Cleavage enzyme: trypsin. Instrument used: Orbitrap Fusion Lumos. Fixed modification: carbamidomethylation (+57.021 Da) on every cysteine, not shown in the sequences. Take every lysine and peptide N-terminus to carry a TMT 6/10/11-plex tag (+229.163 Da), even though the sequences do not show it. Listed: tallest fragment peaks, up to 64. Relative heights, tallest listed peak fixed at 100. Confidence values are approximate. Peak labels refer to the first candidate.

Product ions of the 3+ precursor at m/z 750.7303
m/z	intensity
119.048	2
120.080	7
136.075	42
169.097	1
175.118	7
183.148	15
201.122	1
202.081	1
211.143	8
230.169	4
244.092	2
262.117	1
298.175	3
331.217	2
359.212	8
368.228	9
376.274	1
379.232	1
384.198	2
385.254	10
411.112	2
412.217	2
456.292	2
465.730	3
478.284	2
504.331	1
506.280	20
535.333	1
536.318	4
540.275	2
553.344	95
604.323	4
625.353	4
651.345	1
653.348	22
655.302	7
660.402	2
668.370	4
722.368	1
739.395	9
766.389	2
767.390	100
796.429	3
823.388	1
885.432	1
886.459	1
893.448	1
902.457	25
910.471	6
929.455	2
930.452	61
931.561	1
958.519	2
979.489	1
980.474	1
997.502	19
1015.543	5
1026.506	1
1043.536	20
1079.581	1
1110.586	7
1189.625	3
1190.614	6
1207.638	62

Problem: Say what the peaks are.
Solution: {"y1 +R": 175.118, "y3 +PI": 385.254, "y4 +A": 456.292, "y5 +P": 553.344, "y6 +D": 668.370, "y7 +Q": 796.429, "y8 +N": 910.471, "y9 +S": 997.502, "y10 +L": 1110.586, "y11 +P": 1207.638, "y11++": 604.323, "b1 +E": 359.212, "b2 +F": 506.280, "b3 +F": 653.348, "b4 +N": 767.390, "b5 +Y": 930.452, "b6 +L": 1043.536, "y3-NH3": 368.228, "y5-NH3": 536.318, "y6-NH3": 651.345, "y8-NH3": 893.448, "y9-H2O": 979.489, "y9-NH3": 980.474, "y11-H2O": 1189.625, "y11-NH3": 1190.614, "b6-NH3": 1026.506, "a1": 331.217, "a2": 478.284, "a3": 625.353, "a4": 739.395, "a5": 902.457, "a6": 1015.543, "internal PA": 169.097, "internal LP-CO": 183.148, "internal LS": 201.122, "internal SN": 202.081, "internal LP": 211.143, "internal QD": 244.092, "internal FN": 262.117, "internal PLS": 298.175, "internal PAPI": 379.232, "internal PLSN": 412.217, "internal PLSNQ": 540.275, "internal PLSNQD": 655.302, "imm F": 120.080, "imm Y": 136.075, "tag ion": 230.169}

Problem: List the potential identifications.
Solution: EFFNYLPLSNQDPAPIR
Match probability: 99%

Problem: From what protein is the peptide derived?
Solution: Propionyl-CoA carboxylase beta chain, mitochondrial (PCCB, A0ABI7ZH36), residues 365 to 381.

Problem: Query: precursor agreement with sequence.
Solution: Calculated m/z: 750.7301; error: +0.3 ppm.

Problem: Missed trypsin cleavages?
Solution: No site was missed.